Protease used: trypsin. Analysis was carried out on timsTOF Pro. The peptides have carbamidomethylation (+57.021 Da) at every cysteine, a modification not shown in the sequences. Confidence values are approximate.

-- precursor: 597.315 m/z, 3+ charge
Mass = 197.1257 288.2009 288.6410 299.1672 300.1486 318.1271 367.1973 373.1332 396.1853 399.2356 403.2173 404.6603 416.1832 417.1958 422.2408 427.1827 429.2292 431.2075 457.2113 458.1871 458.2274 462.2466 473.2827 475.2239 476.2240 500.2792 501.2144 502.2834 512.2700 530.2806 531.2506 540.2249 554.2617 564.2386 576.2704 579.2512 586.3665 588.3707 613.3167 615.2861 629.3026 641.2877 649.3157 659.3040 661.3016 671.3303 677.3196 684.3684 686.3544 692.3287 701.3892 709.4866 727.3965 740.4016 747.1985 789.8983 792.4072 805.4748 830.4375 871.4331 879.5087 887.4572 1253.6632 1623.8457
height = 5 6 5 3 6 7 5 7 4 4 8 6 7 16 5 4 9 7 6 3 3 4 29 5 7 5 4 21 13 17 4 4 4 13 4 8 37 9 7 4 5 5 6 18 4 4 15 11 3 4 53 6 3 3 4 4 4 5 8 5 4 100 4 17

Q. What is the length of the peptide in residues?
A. It contains 16 residues.

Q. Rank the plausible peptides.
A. TTDIVM[+15.9949]ILGEDLGQLR (99%)

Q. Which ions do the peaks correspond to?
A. 288.20 [y2+], 318.13 [b3+], 399.24 [y3-NH3+], 403.22 [a4+], 431.21 [b4+], 473.28 [y4+], 475.22 [int(DIVM[+15.9949])], 502.28 [a5+], 512.27 [b5-H2O+], 530.28 [b5+], 586.37 [y5+], 613.32 [b6-CH4SO+], 659.30 [b6-H2O+], 677.32 [b6+], 684.37 [y6-NH3+], 701.39 [y6+], 830.44 [y7+], 887.46 [y8+], 1253.66 [b12-CH4SO+]

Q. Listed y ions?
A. y2, y4, y5, y6, y7 and y8.

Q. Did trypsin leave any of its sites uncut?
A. None were missed.

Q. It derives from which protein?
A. Low-density lipoprotein receptor-related protein 2-like isoform X2 (LOC113072713, A0A6P6MYQ4, Carassius auratus), residues 654 to 669; number of other genes with the same peptide: 2.